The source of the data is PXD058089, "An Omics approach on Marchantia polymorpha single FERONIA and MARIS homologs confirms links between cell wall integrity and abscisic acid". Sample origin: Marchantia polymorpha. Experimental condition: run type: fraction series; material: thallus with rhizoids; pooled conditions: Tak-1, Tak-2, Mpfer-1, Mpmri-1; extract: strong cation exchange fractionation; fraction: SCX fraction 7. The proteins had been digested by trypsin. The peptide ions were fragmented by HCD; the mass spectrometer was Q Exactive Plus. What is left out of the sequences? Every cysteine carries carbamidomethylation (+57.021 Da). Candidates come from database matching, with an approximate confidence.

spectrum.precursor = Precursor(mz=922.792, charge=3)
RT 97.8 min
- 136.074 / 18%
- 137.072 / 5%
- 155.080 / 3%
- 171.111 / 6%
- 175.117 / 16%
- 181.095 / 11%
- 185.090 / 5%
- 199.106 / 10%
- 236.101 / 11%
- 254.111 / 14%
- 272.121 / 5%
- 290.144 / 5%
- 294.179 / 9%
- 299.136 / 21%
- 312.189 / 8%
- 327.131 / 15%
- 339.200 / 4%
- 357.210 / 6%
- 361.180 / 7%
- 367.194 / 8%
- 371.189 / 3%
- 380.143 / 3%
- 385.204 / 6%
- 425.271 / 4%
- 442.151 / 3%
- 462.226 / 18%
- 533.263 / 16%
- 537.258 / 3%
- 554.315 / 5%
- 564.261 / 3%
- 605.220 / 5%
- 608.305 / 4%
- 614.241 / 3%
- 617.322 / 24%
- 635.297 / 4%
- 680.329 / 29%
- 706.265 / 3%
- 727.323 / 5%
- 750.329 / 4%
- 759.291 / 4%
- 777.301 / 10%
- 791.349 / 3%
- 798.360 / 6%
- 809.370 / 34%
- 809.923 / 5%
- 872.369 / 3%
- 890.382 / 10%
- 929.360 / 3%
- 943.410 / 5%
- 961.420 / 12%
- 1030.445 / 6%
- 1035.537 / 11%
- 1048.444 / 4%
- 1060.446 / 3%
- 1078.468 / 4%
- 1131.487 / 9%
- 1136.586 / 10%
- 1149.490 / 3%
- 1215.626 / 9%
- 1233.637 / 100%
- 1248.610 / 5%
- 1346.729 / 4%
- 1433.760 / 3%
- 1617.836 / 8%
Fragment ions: 175.117 = y1, 290.144 = y2, 361.180 = y3, 181.095 = y3++, 462.226 = y4, 533.263 = y5, 680.329 = y6, 809.370 = y7, 1035.537 = y9, 1136.586 = y10, 1233.637 = y11, 617.322 = y11++, 1346.729 = y12, 1433.760 = y13, 1617.836 = y15, 327.131 = b2, 605.220 = b4, 706.265 = b5, 777.301 = b6, 890.382 = b7, 961.420 = b8, 1048.444 = b9, 1149.490 = b10, 1215.626 = y11-H2O, 759.291 = b6-H2O, 872.369 = b7-H2O, 943.410 = b8-H2O, 1030.445 = b9-H2O, 1131.487 = b10-H2O, 299.136 = a2, 171.111 = internal-TP-CO, 185.090 = internal-PS, 199.106 = internal-TP, 254.111 = internal-PSS-H2O, 272.121 = internal-PSS, 294.179 = internal-LPT-H2O, 312.189 = internal-LPT, 357.210 = internal-TALA, 380.143 = internal-YDT, 385.204 = internal-PSSL, 425.271 = internal-LPTI, 554.315 = internal-PTILE, 136.074 = imm(Y)
Proposed peptide: YYYDTALASTPSSLPTILEFATADR
Estimated confidence: 0.99
Intensity explained: 85%
Bond coverage: 20 of 24
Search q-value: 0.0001
Species: Marchantia polymorpha
Measured neutral mass: 2765.354 Da